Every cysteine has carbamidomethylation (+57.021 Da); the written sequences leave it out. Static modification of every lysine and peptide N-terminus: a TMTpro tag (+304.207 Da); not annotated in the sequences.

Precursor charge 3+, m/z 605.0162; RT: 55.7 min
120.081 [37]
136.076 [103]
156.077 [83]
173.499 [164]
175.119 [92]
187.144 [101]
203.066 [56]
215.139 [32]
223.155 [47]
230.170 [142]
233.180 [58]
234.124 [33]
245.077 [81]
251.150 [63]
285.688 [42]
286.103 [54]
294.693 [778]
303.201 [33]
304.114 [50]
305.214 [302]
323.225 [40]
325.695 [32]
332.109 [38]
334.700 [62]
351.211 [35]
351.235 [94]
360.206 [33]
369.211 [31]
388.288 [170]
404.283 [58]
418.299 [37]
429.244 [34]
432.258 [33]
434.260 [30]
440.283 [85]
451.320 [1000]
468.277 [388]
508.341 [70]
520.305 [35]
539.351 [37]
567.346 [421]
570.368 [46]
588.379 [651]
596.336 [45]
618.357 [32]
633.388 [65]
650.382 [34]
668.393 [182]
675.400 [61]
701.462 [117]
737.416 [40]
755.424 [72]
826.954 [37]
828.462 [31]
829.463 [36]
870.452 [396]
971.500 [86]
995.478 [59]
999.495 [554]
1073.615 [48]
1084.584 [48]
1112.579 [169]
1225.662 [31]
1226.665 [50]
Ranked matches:
  YVTSDELLHK	0.99
Mods: only the fixed ones; Formula: C70[13C]14H135N15[15N]4O24; Calculated monoisotopic mass: 1812.0278 Da; Intensity explained: 75%; Cleavages seen: 9 of 9; From protein: Prickle planar cell polarity protein 2 (Prickle2, A0ABK0LLG8); Protein positions: 806-815; Protein's organism: Rattus norvegicus
Peak assignments: 451.320 = y1+, 294.693 = y2++, 588.379 = y2+, 999.495 = b6+, 567.346 = b2+, 870.452 = b5+, 468.277 = b1+, 305.214 = whole tag, 668.393 = b3+, 1112.579 = b7+, 701.462 = y3+, 136.076 = imm. Y, 351.235 = y3++, 971.500 = a6+, 440.283 = a1+, 245.077 = internal-DE, 755.424 = b4+, 251.150 = internal-LH, 203.066 = internal-SD, 286.103 = internal-TSD-H2O, 304.114 = internal-TSD, 1084.584 = a7+, 223.155 = internal-LH-CO, 570.368 = y2-H2O+, 737.416 = b4-H2O+, 332.109 = internal-SDE, 539.351 = a2+, 650.382 = b3-H2O+, 1225.662 = b8+

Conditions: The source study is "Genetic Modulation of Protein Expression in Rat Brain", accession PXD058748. The sample material stems from Rattus norvegicus. Sample details: material: whole brain. Proteolytic enzyme: trypsin. MS instrument: Orbitrap Fusion | fragmentation: HCD.